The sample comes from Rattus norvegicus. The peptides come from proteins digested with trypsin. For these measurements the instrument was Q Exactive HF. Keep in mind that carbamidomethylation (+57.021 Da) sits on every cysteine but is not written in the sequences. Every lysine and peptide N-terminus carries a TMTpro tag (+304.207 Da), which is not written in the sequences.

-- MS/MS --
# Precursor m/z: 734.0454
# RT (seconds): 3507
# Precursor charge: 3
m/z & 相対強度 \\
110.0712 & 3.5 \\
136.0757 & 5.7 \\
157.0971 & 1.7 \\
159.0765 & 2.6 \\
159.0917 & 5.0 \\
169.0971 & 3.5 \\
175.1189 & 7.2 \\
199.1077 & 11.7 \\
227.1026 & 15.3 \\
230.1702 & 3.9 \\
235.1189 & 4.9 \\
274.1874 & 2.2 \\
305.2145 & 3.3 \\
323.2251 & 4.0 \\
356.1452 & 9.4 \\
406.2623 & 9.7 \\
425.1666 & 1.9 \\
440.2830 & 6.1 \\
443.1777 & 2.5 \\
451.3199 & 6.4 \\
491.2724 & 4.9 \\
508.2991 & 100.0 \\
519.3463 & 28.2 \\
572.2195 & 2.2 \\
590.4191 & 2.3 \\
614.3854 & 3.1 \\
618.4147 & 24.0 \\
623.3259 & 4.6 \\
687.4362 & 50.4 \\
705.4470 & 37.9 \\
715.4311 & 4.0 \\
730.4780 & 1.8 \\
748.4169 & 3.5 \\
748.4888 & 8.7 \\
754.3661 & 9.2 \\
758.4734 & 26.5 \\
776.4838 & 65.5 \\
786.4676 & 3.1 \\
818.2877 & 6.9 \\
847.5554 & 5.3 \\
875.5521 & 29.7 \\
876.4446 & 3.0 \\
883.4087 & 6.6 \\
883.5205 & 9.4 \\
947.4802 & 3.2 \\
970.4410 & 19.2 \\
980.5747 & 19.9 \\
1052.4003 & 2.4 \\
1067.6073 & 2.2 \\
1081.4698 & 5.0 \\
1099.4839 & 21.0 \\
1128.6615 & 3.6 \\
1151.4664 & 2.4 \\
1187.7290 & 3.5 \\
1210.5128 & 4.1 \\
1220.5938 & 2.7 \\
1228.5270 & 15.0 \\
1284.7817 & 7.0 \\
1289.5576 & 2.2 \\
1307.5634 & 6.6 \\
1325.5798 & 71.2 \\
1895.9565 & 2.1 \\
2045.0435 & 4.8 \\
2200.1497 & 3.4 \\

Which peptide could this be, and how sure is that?
TLVSAVPEESEMDPHVR - almost certain

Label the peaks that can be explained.
imm. H at 110.0712, internal-SA at 159.0765, y1 at 175.1189, internal-PE-CO at 199.1077, internal-PE at 227.1026, internal-PH at 235.1189, y2 at 274.1874, cleaved tag at 305.2145, internal-PEE at 356.1452, b1 at 406.2623, internal-PEES at 443.1777, y4-NH3 at 491.2724, y4 at 508.2991, b2 at 519.3463, internal-PEESE at 572.2195, a3 at 590.4191, b3 at 618.4147, y5 at 623.3259, b4-H2O at 687.4362, b4 at 705.4470, a5 at 748.4888, y6 at 754.3661, b5-H2O at 758.4734, b5 at 776.4838, a6 at 847.5554, b6 at 875.5521, y7 at 883.4087, y8 at 970.4410, y9-H2O at 1081.4698, y9 at 1099.4839, y10-H2O at 1210.5128, y10 at 1228.5270, y11-H2O at 1307.5634, y11 at 1325.5798

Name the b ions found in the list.
b1, b2, b3, b4, b5 and b6.

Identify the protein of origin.
Dedicator of cytokinesis 7 (Dock7, A0A8I6ACL2), residues 98 to 114.

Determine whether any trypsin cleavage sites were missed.
Missed cleavages: none.